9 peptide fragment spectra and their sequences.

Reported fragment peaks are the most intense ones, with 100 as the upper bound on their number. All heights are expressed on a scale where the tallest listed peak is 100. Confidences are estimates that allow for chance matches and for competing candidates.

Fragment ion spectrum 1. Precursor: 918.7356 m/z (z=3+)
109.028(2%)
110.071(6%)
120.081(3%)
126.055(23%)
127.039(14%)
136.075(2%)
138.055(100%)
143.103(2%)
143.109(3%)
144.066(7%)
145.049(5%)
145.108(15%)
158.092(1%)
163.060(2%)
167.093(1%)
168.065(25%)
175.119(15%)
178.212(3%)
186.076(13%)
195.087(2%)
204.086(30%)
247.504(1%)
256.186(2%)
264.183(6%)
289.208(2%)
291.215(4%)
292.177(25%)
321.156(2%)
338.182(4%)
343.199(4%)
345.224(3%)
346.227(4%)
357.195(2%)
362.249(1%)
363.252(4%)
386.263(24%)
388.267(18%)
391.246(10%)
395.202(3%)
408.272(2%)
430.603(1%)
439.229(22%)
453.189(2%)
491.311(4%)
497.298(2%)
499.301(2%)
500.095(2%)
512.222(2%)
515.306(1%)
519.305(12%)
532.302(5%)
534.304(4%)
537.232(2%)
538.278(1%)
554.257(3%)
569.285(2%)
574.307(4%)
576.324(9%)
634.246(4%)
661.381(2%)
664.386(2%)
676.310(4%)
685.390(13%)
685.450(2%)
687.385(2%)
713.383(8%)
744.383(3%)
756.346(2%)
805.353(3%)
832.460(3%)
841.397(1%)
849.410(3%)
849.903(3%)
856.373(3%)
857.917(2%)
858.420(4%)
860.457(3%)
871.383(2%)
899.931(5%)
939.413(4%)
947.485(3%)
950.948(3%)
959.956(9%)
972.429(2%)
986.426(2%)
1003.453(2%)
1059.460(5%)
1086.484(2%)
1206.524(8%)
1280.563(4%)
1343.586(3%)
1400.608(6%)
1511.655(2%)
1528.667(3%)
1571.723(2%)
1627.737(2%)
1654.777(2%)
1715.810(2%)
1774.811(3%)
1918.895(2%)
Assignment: (+144.10)-FVQGHFSTNDTYR with an N-glycan of about 1038 Da, composition not settled, probability 0.90
Annotation: 175.119 -> y1, 338.182 -> y2, 439.229 -> y3, 554.257 -> y4, 856.373 -> y7, 1003.453 -> y8, 292.177 -> b1, 391.246 -> b2, 519.305 -> b3, 576.324 -> b4, 713.383 -> b5, 357.195 -> b5++, 860.457 -> b6, 947.485 -> b7, 158.092 -> y1-NH3, 321.156 -> y2-NH3, 537.232 -> y4-NH3, 986.426 -> y8-NH3, 264.183 -> a1, 363.252 -> a2, 491.311 -> a3, 685.390 -> a5, 832.460 -> a6, 138.055 -> ox HexNAc fragment, 144.066 -> ox HexNAc fragment, 168.065 -> ox HexNAc-2H2O, 186.076 -> ox HexNAc-H2O, 204.086 -> ox HexNAc, 858.420 -> Y0++, 959.956 -> Y1++, 1715.810 -> Y0, 1918.895 -> Y1, 167.093 -> int. GH-CO, 195.087 -> int. GH, 110.071 -> imm H, 120.081 -> imm F, 136.075 -> imm Y, 145.108 -> tag ion

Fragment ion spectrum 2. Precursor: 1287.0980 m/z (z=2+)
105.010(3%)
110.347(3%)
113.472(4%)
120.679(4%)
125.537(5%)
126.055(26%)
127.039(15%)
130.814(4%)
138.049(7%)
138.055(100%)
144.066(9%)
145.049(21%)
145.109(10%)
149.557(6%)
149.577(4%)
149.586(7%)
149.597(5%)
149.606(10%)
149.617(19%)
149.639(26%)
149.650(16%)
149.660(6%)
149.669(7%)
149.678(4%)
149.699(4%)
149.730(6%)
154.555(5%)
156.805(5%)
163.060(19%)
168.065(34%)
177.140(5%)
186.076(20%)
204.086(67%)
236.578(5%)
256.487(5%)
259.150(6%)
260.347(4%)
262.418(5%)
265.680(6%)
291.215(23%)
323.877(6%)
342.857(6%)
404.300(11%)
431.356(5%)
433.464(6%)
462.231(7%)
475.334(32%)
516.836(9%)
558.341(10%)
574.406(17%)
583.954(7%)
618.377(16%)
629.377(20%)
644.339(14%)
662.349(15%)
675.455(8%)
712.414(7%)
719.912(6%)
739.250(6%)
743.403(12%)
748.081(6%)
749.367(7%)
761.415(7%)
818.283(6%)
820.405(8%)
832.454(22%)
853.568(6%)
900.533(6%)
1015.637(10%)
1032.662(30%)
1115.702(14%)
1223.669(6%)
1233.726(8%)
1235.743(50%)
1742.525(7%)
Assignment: (+144.10)-N(+1540.53)VTVALK(+144.10), probability 0.90
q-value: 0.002
Annotation: 291.215 -> y1, 404.300 -> y2, 475.334 -> y3, 574.406 -> y4, 675.455 -> y5, 259.150 -> b1, 558.341 -> b4, 629.377 -> b5, 138.055 -> ox HexNAc fragment, 144.066 -> ox HexNAc fragment, 168.065 -> ox HexNAc-2H2O, 186.076 -> ox HexNAc-H2O, 204.086 -> ox HexNAc, 516.836 -> Y0++, 618.377 -> Y1++, 719.912 -> Y2++, 1032.662 -> Y0, 1235.743 -> Y1, 145.109 -> tag ion

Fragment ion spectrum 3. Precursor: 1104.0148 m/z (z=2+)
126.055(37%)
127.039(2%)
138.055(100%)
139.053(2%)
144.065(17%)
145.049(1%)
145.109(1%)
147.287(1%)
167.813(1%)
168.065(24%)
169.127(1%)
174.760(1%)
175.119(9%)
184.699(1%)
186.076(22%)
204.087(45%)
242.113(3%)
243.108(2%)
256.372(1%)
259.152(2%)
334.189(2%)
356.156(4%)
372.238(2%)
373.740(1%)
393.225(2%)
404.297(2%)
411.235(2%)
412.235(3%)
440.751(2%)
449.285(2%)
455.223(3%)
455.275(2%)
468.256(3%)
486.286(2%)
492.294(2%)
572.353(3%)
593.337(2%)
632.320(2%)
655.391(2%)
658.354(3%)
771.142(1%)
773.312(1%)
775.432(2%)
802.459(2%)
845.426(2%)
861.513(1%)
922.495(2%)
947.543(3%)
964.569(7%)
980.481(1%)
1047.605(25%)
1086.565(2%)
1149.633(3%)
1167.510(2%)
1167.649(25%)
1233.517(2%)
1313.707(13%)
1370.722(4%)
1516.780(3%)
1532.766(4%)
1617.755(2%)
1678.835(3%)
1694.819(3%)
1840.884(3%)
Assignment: (+144.10)-N(+1241.45)ITVFAR as its M+1 isotope, probability 0.90
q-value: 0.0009
Annotation: 175.119 -> y1, 393.225 -> y3, 492.294 -> y4, 593.337 -> y5, 259.152 -> b1, 372.238 -> b2, 572.353 -> b4, 455.275 -> b3-H2O, 138.055 -> ox HexNAc fragment, 144.065 -> ox HexNAc fragment, 168.065 -> ox HexNAc-2H2O, 186.076 -> ox HexNAc-H2O, 204.087 -> ox HexNAc, 964.569 -> Y0, 1167.649 -> Y1, 1313.707 -> Y1+Fuc, 1370.722 -> Y2, 1516.780 -> Y2+Fuc, 145.109 -> tag ion

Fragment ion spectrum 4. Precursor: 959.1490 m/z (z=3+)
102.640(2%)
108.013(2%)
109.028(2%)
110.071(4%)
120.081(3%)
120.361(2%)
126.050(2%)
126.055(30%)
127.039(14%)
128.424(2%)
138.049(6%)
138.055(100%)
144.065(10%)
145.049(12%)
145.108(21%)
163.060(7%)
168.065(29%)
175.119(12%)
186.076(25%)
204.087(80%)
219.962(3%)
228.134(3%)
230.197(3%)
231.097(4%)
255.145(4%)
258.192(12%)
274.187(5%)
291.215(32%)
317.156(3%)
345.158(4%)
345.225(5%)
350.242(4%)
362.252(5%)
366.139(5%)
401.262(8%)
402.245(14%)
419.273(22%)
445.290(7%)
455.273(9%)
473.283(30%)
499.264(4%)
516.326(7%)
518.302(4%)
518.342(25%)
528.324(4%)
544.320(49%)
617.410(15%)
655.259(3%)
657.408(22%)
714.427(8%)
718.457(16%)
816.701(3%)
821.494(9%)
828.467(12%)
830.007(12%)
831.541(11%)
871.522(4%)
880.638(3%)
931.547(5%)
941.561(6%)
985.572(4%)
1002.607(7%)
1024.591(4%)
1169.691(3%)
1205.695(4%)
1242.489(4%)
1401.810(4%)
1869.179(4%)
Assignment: (+144.10)-LSQALGN(+1216.42)ITVVQK(+144.10), probability 0.90
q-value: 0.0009
Annotation: 291.215 -> y1, 419.273 -> y2, 518.342 -> y3, 617.410 -> y4, 718.457 -> y5, 831.541 -> y6, 1002.607 -> y8, 1401.810 -> y12, 258.192 -> b1, 345.225 -> b2, 473.283 -> b3, 544.320 -> b4, 657.408 -> b5, 714.427 -> b6, 828.467 -> b7, 941.561 -> b8, 274.187 -> y1-NH3, 401.262 -> y2-H2O, 402.245 -> y2-NH3, 985.572 -> y8-NH3, 1169.691 -> y10-NH3, 455.273 -> b3-H2O, 1024.591 -> b9-H2O, 230.197 -> a1, 445.290 -> a3, 516.326 -> a4, 138.055 -> ox HexNAc fragment, 144.065 -> ox HexNAc fragment, 168.065 -> ox HexNAc-2H2O, 186.076 -> ox HexNAc-H2O, 204.087 -> ox HexNAc, 366.139 -> ox HexHexNAc, 830.007 -> Y0++, 931.547 -> Y1++, 228.134 -> int. NI, 145.108 -> tag ion

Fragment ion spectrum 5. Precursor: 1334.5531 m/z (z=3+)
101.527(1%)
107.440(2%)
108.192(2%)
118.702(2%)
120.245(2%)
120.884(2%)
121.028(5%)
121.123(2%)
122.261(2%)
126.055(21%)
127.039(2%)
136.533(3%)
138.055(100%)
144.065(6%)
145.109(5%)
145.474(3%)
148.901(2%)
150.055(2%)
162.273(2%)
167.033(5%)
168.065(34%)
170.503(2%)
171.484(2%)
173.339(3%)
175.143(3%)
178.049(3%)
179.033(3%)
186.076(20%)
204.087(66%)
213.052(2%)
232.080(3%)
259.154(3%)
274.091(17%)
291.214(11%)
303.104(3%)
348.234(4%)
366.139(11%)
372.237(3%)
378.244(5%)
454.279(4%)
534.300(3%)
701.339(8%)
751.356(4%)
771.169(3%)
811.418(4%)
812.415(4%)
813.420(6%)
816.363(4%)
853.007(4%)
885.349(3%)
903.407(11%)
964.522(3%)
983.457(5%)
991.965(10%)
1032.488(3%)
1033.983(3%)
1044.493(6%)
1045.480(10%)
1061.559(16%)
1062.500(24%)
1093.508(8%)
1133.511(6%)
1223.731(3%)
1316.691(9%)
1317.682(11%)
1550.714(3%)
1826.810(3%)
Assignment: (+144.10)-NSSGFNVMVSDC(+57.02)YSK(+144.10), glycosylated (about 2019 Da of glycan, composition uncertain), probability 0.90
Annotation: 291.214 -> y1, 378.244 -> y2, 701.339 -> y4, 816.363 -> y5, 903.407 -> y6, 1133.511 -> y8, 1550.714 -> y12, 259.154 -> b1, 751.356 -> b6, 1062.500 -> b9-H2O, 138.055 -> ox HexNAc fragment, 144.065 -> ox HexNAc fragment, 168.065 -> ox HexNAc-2H2O, 186.076 -> ox HexNAc-H2O, 204.087 -> ox HexNAc, 274.091 -> ox NeuAc-H2O, 366.139 -> ox HexHexNAc, 991.965 -> Y0++, 1093.508 -> Y1++, 145.109 -> tag ion

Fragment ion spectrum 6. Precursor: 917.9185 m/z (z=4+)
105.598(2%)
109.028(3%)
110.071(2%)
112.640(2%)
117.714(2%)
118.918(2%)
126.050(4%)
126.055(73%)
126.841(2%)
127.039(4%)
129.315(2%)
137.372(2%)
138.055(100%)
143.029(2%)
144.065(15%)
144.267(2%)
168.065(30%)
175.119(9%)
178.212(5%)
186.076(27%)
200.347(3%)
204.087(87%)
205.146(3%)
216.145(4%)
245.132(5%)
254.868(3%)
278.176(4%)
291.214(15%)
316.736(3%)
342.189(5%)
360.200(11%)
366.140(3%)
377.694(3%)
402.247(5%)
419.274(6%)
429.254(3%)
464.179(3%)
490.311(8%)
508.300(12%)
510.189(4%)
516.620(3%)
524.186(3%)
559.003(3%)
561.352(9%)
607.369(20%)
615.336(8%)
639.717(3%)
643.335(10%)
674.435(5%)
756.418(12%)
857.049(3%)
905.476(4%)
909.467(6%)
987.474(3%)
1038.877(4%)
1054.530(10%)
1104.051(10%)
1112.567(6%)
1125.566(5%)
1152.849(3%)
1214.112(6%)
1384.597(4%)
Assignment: (+144.10)-AGSPWINQTAGTSSDVPVHR, glycosylated (about 1445 Da of glycan, composition uncertain), probability 0.90
Annotation: 175.119 -> y1, 508.300 -> y4, 607.369 -> y5, 1054.530 -> y10, 1125.566 -> y11, 216.145 -> b1, 360.200 -> b3, 643.335 -> b5, 756.418 -> b6, 342.189 -> b3-H2O, 615.336 -> a5, 138.055 -> ox HexNAc fragment, 144.065 -> ox HexNAc fragment, 168.065 -> ox HexNAc-2H2O, 186.076 -> ox HexNAc-H2O, 204.087 -> ox HexNAc, 366.140 -> ox HexHexNAc, 1112.567 -> Y0++, 1214.112 -> Y1++, 110.071 -> imm H

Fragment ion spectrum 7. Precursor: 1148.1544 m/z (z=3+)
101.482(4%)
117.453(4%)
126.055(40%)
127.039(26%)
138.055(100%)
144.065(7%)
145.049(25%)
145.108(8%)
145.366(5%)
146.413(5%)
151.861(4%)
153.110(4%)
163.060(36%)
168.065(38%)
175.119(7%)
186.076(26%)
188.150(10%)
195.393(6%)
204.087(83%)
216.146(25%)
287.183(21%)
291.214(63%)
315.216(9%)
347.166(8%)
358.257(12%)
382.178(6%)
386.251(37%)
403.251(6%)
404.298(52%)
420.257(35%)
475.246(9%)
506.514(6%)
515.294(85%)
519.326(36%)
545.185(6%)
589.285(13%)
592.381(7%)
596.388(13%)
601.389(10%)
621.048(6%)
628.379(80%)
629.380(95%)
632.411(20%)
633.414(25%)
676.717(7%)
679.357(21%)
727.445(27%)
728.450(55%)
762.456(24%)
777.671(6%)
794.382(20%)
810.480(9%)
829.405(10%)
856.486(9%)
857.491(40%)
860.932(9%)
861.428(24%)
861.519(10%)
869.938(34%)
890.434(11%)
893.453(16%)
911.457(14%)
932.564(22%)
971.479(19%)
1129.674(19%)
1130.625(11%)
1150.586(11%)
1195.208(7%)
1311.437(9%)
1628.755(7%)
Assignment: (+144.10)-AVC(+57.02)N(+1702.58)GSLVDC(+57.02)DLK(+144.10) as its M+1 isotope, probability 0.90
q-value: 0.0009
Annotation: 291.214 -> y1, 404.298 -> y2, 519.326 -> y3, 679.357 -> y4, 794.382 -> y5, 893.453 -> y6, 1150.586 -> y9, 216.146 -> b1, 315.216 -> b2, 475.246 -> b3, 589.285 -> b4, 829.405 -> b7-NH3, 188.150 -> a1, 138.055 -> ox HexNAc fragment, 144.065 -> ox HexNAc fragment, 168.065 -> ox HexNAc-2H2O, 186.076 -> ox HexNAc-H2O, 204.087 -> ox HexNAc, 869.938 -> Y0++, 971.479 -> Y1++, 145.108 -> tag ion

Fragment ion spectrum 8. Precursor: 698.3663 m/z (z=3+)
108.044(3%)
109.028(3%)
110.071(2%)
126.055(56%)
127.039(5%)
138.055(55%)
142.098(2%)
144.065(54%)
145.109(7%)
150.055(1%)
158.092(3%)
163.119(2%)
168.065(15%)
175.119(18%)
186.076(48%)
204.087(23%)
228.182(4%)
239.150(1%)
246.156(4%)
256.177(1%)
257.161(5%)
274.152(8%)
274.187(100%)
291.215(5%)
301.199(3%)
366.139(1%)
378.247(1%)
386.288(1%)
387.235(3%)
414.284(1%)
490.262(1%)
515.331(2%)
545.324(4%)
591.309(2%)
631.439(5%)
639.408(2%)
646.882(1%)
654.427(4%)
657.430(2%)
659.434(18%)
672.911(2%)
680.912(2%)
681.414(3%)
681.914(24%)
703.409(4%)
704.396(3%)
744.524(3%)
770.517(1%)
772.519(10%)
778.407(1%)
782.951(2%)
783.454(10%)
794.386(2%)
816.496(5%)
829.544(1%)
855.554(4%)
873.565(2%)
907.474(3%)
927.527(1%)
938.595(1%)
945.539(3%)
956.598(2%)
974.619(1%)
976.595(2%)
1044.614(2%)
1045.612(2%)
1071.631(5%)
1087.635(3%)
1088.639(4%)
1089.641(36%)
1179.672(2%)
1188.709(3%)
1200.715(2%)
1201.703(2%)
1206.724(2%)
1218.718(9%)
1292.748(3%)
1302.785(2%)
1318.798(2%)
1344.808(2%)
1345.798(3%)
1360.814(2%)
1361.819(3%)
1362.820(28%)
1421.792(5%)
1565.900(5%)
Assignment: (+144.10)-EIK(+144.10)LTTDVR with O-linked sugar of composition HexNAc2Hex2 (+730.264 Da) (unlocalised), probability 0.90
Annotation: 175.119 -> y1, 274.187 -> y2, 490.262 -> y4, 591.309 -> y5, 704.396 -> y6, 976.595 -> y7, 274.152 -> b1, 387.235 -> b2, 659.434 -> b3, 772.519 -> b4, 873.565 -> b5, 974.619 -> b6, 1089.641 -> b7, 545.324 -> b7++, 1188.709 -> b8, 158.092 -> y1-NH3, 256.177 -> y2-H2O, 257.161 -> y2-NH3, 378.247 -> b4-NH3++, 855.554 -> b5-H2O, 956.598 -> b6-H2O, 1071.631 -> b7-H2O, 246.156 -> a1, 631.439 -> a3, 744.524 -> a4, 138.055 -> ox HexNAc fragment, 144.065 -> ox HexNAc fragment, 168.065 -> ox HexNAc-2H2O, 186.076 -> ox HexNAc-H2O, 204.087 -> ox HexNAc, 366.139 -> ox HexHexNAc, 681.914 -> Y0++, 783.454 -> Y1++, 1362.820 -> Y0, 1565.900 -> Y1, 386.288 -> int. IK(+144.10), 145.109 -> tag ion

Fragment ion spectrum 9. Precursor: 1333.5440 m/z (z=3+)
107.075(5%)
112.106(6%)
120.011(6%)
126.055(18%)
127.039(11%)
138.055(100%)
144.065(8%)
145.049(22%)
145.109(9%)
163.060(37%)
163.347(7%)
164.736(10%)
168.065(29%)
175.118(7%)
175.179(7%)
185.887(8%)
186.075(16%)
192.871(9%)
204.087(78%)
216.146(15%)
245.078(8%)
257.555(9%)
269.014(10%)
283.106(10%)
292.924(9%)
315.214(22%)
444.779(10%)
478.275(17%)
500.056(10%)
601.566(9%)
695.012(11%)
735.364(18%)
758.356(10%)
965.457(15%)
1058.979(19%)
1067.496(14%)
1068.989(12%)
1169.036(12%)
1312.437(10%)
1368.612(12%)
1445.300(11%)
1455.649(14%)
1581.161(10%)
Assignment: (+144.10)-AVYN(+1864.63)SSGSC(+57.02)VTESSLGSER, probability 0.90
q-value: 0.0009
Annotation: 175.118 -> y1, 735.364 -> y7, 965.457 -> y9, 1368.612 -> y13, 1455.649 -> y14, 216.146 -> b1, 315.214 -> b2, 478.275 -> b3, 138.055 -> ox HexNAc fragment, 144.065 -> ox HexNAc fragment, 168.065 -> ox HexNAc-2H2O, 186.075 -> ox HexNAc-H2O, 204.087 -> ox HexNAc, 1067.496 -> Y0++, 1169.036 -> Y1++, 145.109 -> tag ion

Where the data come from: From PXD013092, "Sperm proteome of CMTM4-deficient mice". Material from Mus musculus was analysed. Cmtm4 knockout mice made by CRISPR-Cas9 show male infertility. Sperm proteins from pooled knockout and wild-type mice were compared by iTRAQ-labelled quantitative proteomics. Proteins were cut into peptides with trypsin. Acquisition instrument: Q Exactive.